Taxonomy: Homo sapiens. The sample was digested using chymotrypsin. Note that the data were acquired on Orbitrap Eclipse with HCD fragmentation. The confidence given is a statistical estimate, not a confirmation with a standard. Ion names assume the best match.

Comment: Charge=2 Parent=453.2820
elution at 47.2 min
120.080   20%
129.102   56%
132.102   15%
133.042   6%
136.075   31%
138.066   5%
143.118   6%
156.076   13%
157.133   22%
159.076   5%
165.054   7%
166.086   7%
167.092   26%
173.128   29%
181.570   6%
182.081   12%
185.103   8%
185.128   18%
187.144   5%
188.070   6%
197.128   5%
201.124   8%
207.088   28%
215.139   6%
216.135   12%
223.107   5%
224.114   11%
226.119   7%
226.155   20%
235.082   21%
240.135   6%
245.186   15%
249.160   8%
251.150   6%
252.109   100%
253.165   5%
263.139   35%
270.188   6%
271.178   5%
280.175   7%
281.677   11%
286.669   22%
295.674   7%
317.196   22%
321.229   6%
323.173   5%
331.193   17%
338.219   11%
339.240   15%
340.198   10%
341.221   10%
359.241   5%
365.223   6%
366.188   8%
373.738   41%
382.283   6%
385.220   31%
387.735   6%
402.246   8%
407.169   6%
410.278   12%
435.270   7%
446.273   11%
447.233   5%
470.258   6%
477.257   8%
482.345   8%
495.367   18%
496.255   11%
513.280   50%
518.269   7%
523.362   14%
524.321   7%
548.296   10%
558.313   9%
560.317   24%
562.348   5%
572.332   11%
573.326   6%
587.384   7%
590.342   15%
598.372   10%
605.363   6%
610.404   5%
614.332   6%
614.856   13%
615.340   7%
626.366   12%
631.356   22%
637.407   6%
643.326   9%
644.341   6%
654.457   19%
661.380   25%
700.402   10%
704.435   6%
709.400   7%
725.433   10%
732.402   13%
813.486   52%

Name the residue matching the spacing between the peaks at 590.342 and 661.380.
Spacing 71.038 -> alanine (A), residue mass 71.037.

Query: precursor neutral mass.
The neutral mass is 904.549 Da, from (m/z − 1.00728) × 2.

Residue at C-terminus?
That is leucine or isoleucine (L/I).

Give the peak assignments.
132.102 → y1
245.186 → y2
654.457 → y6
252.109 → b2
477.257 → b4
590.342 → b5
295.674 → b5++
661.380 → b6
331.193 → b6++
387.735 → b7++
235.082 → b2-NH3
572.332 → b5-H2O
286.669 → b5-H2O++
224.114 → a2
562.348 → a5
339.240 → int. PKI
340.198 → int. NPK
410.278 → int. PKIA
523.362 → int. PKIAL

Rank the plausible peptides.
HNPKIALL
How sure: very strong, 98%

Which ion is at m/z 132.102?
m/z 132.102 represents y1, namely the last residue (L), charge 1+.